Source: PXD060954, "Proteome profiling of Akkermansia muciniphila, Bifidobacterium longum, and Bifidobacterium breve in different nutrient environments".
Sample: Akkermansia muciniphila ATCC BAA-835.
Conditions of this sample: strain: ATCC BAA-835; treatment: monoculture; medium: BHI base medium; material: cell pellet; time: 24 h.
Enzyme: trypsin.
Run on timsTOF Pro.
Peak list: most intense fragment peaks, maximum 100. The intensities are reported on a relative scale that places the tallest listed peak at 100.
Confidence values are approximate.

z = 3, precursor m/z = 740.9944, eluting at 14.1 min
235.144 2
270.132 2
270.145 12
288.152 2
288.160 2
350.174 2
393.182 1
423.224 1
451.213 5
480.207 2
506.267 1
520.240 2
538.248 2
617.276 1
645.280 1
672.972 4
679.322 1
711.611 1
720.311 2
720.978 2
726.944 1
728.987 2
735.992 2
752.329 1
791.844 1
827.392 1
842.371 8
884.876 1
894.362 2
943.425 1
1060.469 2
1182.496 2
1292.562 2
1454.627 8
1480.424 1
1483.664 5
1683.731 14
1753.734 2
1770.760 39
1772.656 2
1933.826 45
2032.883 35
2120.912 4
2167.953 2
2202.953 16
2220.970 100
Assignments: b(3)-H2O 270.145 | b(3) 288.152 | y(3) 393.182 | a(4) 423.224 | b(4) 451.213 | int(YSTQ) 480.207 | y(4) 506.267 | y(9)²⁺ 520.240 | b(5) 538.248 | y(16)³⁺ 645.280 | y(13)²⁺ 791.844 | y(7) 827.392 | y(14)²⁺ 842.371 | y(18)²⁺ 1060.469 | b(10) 1182.496 | y(12) 1454.627 | y(14) 1683.731 | y(15)-NH3 1753.734 | y(15) 1770.760 | y(16) 1933.826 | y(17) 2032.883 | precursor 2220.970
Best match: TSVYSTQYHDPDTGYIMDK
Confidence: confident, 99%
Could also be: n/a
Modified residues: none
Theoretical neutral mass: 2219.9681 Da
Share of listed intensity explained: 83%
Precursor neutral mass: 2219.961 Da
Residues the ladder does not order: Y8-D10, P11-D12, T13-Y15, M17-K19